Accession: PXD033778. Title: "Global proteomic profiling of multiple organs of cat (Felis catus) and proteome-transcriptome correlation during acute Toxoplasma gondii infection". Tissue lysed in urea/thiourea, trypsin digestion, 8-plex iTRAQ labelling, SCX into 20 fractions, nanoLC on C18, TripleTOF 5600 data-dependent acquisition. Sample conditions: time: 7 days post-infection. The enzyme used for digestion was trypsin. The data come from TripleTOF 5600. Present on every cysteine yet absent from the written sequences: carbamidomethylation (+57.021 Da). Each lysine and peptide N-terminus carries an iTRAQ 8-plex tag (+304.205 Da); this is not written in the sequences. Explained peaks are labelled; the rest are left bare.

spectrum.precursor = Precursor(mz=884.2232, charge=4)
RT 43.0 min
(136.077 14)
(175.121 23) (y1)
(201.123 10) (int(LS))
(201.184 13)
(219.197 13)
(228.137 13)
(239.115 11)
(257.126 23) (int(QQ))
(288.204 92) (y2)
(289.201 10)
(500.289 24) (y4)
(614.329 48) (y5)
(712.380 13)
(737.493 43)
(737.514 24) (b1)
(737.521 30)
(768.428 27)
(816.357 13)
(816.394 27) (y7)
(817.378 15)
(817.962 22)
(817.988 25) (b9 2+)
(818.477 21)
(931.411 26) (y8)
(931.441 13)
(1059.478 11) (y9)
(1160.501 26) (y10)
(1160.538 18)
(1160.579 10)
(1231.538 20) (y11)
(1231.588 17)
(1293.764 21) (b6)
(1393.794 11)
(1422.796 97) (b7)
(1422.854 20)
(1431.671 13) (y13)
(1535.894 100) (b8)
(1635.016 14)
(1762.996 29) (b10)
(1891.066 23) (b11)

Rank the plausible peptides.
  KPTETQELVQQVLSLATQDSDNPDLR (99%)